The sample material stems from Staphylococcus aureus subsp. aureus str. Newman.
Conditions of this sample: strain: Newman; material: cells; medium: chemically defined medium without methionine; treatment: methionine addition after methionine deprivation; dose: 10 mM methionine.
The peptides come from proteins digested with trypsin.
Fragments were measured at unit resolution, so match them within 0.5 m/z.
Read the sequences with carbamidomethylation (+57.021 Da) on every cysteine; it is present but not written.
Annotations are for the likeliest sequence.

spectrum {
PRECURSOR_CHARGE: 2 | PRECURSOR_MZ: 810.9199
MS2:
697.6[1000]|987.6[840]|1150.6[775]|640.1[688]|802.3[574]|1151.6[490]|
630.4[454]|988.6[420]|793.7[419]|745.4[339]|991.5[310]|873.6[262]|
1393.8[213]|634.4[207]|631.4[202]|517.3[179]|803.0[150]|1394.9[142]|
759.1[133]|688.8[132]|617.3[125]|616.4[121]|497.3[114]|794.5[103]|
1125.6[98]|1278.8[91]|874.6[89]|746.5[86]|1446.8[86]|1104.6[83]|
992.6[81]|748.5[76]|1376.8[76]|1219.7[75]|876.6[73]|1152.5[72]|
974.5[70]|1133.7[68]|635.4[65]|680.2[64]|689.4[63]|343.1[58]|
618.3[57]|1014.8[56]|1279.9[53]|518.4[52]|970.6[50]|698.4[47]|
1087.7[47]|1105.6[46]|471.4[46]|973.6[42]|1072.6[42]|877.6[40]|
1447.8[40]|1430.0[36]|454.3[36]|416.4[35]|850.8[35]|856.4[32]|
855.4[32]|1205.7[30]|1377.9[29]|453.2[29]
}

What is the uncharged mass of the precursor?
The neutral mass is 1619.825 Da, from (m/z − 1.00728) × 2.

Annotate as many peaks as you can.
697.6 -> y11^2 | 987.6 -> y8 | 1150.6 -> y9 | 640.1 -> y10^2 | 802.3 -> parent-18^2 | 1151.6 -> y9+i | 630.4 -> y5 | 988.6 -> y8+i | 745.4 -> y6 | 991.5 -> b8 | 873.6 -> y7 | 1393.8 -> y11 | 634.4 -> b5 | 631.4 -> y5+i | 517.3 -> y4 | 1394.9 -> y11+i | 617.3 -> b5-17 | 616.4 -> b5-18 | 1278.8 -> y10 | 874.6 -> y7+i | 746.5 -> y6+i | 1446.8 -> b12 | 1104.6 -> b9 | 992.6 -> b8+i | 748.5 -> b6 | 876.6 -> b7 | 974.5 -> b8-17 | 1133.7 -> y9-17 | 635.4 -> b5+i | 343.1 -> b3 | 618.3 -> b5-17+i | 1279.9 -> y10+i | 518.4 -> y4+i | 1087.7 -> b9-17 | 1105.6 -> b9+i | 471.4 -> b4 | 877.6 -> b7+i | 1447.8 -> b12+i | 454.3 -> b4-17 | 416.4 -> y3 | 856.4 -> y7-17 | 855.4 -> y7-18 | 1205.7 -> b10 | 453.2 -> b4-18

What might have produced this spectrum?
NIDKYNQDLTQIR
Match confidence: near certain

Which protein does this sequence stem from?
Peptide chain release factor 2 (prfB, Q99VM1), residues 9 to 21.

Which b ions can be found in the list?
b3, b4, b5, b6, b7, b8, b9, b10 and b12.

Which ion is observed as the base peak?
The peak at m/z 697.6 belongs to y11^2, i.e. the last 11 residues (DKYNQDLTQIR), charge 2+.